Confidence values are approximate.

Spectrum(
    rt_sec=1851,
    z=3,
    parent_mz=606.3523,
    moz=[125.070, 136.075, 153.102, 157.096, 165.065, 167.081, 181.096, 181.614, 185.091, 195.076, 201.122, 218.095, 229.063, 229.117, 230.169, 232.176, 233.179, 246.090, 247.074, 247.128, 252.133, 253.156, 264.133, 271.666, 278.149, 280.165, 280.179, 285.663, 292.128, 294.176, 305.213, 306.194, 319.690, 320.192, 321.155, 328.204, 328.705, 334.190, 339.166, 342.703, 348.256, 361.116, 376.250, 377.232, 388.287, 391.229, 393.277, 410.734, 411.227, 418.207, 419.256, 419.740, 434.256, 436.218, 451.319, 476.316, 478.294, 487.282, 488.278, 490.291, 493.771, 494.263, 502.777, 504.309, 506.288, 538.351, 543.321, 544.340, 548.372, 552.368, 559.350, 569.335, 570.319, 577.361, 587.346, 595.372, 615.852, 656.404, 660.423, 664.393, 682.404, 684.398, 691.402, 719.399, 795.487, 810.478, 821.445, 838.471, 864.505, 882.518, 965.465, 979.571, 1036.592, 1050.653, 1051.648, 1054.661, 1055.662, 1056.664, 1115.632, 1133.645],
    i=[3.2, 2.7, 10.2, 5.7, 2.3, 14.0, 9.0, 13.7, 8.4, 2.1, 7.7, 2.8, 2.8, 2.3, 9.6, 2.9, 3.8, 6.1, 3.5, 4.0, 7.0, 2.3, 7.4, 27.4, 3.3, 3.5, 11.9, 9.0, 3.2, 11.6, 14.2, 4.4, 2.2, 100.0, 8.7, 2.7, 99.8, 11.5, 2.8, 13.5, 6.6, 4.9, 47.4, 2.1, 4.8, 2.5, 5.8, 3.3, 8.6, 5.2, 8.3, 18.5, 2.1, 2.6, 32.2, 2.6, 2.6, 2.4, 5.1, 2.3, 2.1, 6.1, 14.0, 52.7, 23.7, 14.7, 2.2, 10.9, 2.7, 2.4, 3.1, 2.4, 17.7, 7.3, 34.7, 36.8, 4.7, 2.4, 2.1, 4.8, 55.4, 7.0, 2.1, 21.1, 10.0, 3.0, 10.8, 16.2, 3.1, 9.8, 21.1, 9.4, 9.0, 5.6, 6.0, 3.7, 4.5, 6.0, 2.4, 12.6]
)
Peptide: [+304.2071]-AQT[-18.0106]PPGPSLSGSK[+304.2071] (highly likely)
Calculated monoisotopic mass: 1816.0340 Da
Precursor error: +0.6 ppm
Intensity explained: 41%
Bonds covered: 12 of 12
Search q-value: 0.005
Protein: Serine/arginine repetitive matrix protein 2 (SRRM2, Q9UQ35)
Location: 1001-1013
Species: Homo sapiens
Order not shown by the fragments: none
Marked peaks:
m/z 682.404: y4
m/z 504.309: b2
m/z 376.250: b1
m/z 595.372: y3
m/z 587.346: b3
m/z 451.319: y1
m/z 570.319: b3-NH3
m/z 838.471: b6
m/z 538.351: y2
m/z 305.213: tag ion
m/z 1133.645: y9
m/z 821.445: b6-NH3
m/z 795.487: y5
m/z 882.518: y6
m/z 979.571: y7
m/z 1036.592: y8
m/z 577.361: y3-H2O
m/z 252.133: int PPG
m/z 684.398: b4
m/z 348.256: a1
m/z 664.393: y4-H2O
m/z 615.852: y10 2+
m/z 278.149: int T[-18.0106]PP
m/z 559.350: a3
m/z 864.505: y6-H2O
m/z 810.478: a6
m/z 339.166: int PGPS
m/z 476.316: a2
m/z 436.218: int PPGPS
m/z 1115.632: y9-H2O
m/z 487.282: b2-NH3
m/z 656.404: a4
m/z 569.335: b3-H2O
m/z 490.291: y7 2+

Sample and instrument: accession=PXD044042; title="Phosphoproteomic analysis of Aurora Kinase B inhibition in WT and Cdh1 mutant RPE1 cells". In terms of species, the sample is from Homo sapiens. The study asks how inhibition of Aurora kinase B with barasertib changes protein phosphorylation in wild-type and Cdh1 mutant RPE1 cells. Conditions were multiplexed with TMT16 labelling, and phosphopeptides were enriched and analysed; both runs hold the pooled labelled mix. Sample conditions: strain: RPE1; material: cells; tmt mix: wild type and Cdh1 mutant, barasertib and untreated. The proteins underwent trypsin digestion. These are HCD spectra acquired on Orbitrap Eclipse.